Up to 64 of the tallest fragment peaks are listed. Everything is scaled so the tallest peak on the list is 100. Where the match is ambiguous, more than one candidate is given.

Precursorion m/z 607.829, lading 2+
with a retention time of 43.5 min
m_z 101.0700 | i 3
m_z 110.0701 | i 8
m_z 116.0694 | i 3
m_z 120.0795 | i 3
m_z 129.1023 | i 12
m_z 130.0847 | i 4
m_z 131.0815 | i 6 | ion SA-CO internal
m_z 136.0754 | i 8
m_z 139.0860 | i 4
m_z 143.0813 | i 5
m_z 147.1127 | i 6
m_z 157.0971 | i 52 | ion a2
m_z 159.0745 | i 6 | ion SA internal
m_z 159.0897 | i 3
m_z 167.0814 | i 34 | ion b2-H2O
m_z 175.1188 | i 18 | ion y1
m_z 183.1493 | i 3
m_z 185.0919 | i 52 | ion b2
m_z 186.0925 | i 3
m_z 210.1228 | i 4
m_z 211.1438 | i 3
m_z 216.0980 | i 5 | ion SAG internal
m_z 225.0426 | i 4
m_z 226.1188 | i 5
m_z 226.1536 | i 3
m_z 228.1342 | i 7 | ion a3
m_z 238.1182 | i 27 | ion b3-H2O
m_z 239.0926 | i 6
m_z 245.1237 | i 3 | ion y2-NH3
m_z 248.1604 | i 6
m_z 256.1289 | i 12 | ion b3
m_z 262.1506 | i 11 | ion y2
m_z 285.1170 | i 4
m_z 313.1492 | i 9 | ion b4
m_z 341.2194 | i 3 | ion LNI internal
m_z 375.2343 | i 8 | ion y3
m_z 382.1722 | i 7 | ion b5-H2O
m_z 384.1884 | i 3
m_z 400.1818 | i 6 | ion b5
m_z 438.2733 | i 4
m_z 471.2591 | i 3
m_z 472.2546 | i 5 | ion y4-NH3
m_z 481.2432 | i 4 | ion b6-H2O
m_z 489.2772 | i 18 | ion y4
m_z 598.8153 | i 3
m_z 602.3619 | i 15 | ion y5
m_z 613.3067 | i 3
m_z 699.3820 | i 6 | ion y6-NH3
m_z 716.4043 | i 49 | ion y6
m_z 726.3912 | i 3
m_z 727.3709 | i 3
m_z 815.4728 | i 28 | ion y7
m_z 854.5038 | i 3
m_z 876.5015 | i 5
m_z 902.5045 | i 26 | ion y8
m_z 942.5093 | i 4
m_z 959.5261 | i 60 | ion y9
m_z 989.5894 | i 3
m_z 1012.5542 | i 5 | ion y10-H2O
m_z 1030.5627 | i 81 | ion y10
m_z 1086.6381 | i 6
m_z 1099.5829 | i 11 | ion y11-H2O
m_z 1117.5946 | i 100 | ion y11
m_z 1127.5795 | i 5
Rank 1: PSAGSVNLNISR (confident, 99%)
Elemental formula: C50H87N17O18 | Calculated mass: 1213.6415 Da | Explained intensity: 82% | Backbone bonds with an ion: 11 of 11 | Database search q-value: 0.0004 | Order taken from the database: none

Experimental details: The sample comes from Drosophila melanogaster. Digest: trypsin. Peptides were fragmented with HCD and the spectra were recorded on Q Exactive.